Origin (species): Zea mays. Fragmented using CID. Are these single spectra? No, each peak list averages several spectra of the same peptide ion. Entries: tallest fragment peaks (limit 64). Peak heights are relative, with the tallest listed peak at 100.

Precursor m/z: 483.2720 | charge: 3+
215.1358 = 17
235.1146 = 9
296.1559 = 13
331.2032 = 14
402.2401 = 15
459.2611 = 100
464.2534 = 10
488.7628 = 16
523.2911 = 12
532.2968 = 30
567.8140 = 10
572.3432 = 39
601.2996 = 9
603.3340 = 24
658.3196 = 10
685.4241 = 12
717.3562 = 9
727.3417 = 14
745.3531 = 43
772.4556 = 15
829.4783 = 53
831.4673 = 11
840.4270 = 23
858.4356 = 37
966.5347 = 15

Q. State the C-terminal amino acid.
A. It is arginine (R).

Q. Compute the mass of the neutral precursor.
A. 1446.794 Da; that is (m/z − 1.00728) times 3.

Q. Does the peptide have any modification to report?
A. None to report.

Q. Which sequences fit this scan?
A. EIAAPHGSILGAVGR, probability 0.99

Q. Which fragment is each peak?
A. a2 at 215.1358 | internal PH at 235.1146 | b3-H2O at 296.1559 | y3 at 331.2032 | y4 at 402.2401 | y5 at 459.2611 | y11-H2O++ at 523.2911 | y11++ at 532.2968 | y12++ at 567.8140 | y6 at 572.3432 | b6-H2O at 601.2996 | y13++ at 603.3340 | b7-H2O at 658.3196 | y7 at 685.4241 | b8-H2O at 745.3531 | y8 at 772.4556 | y9 at 829.4783 | b9-H2O at 858.4356 | y10 at 966.5347

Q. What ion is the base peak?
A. m/z 459.2611 = y5; the last 5 residues (GAVGR), charge 1+.

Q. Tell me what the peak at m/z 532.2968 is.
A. For m/z 532.2968, the assignment is y11++: the last 11 residues (PHGSILGAVGR), charge 2+.

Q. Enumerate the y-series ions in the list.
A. y3, y4, y5, y6, y7, y8, y9, y10, y11, y12 and y13.